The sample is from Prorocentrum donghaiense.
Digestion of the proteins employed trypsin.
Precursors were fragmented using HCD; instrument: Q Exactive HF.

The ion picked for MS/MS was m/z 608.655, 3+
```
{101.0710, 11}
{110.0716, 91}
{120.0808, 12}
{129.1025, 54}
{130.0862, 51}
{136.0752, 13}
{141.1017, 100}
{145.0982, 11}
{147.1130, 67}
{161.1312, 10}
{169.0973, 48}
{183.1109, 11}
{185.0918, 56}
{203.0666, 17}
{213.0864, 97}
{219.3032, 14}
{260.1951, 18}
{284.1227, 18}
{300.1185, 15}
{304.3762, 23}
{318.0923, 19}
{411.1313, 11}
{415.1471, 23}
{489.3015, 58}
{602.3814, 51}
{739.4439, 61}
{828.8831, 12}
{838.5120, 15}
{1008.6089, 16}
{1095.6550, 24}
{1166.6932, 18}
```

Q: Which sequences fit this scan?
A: APDSDATASGLVHITQIK (confident, 99%)

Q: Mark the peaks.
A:
y(1)	147.1130
y(2)	260.1951
y(4)	489.3015
y(5)	602.3814
y(6)	739.4439
y(7)	838.5120
y(9)	1008.6089
y(10)	1095.6550
y(11)	1166.6932
b(2)	169.0973
b(3)	284.1227
y(1)-H2O	129.1025
y(1)-NH3	130.0862
a(2)	141.1017
internal-PD-CO	185.0918
internal-DS	203.0666
internal-PD	213.0864
internal-PDS	300.1185
internal-DSD	318.0923
internal-PDSD	415.1471
imm. Q	101.0710
imm. H	110.0716

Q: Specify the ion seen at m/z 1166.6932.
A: m/z 1166.6932 is identified as y(11), representing the last 11 residues (ASGLVHITQIK), charge 1+.

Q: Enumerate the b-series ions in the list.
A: b2 and b3.

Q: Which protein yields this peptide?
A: S1 motif domain-containing protein (PCOR1329_LOCUS49238, A0ABN9UK49, Prorocentrum cordatum), residues 344 to 361.